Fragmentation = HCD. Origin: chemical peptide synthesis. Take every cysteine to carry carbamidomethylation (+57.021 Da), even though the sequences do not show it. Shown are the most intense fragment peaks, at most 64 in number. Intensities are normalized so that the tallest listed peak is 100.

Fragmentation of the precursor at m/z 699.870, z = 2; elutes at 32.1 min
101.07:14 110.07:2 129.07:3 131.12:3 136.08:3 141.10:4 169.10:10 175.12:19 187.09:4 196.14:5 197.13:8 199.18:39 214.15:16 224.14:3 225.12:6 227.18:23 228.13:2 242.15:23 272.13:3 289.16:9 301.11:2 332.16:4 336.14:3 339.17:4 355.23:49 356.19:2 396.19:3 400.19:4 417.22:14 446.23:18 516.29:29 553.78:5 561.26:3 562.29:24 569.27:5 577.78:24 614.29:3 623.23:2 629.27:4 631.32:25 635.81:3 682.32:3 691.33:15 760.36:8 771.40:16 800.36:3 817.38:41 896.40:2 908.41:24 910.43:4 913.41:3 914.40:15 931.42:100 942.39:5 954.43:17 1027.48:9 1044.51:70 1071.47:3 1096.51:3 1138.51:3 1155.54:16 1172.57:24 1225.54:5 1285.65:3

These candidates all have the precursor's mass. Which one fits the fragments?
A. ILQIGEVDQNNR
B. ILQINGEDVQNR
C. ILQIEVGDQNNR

Best fit: B

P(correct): 0.99
Fragment annotation: 101.07 = imm. Q | 175.12 = y(1) | 199.18 = a(2) | 214.15 = internal LQ-CO | 227.18 = b(2) | 228.13 = internal IN | 242.15 = internal LQ | 272.13 = y(2)-NH3 | 289.16 = y(2) | 301.11 = internal NGE | 355.23 = b(3) | 356.19 = internal QIN | 400.19 = y(3)-NH3 | 417.22 = y(3) | 516.29 = y(4) | 577.78 = y(10)-H2O^2 | 614.29 = y(5)-NH3 | 631.32 = y(5) | 760.36 = y(6) | 800.36 = y(7)-NH3 | 817.38 = y(7) | 913.41 = y(8)-H2O | 914.40 = y(8)-NH3 | 931.42 = y(8) | 1027.48 = y(9)-NH3 | 1044.51 = y(9) | 1155.54 = y(10)-NH3 | 1172.57 = y(10) | 1285.65 = y(11)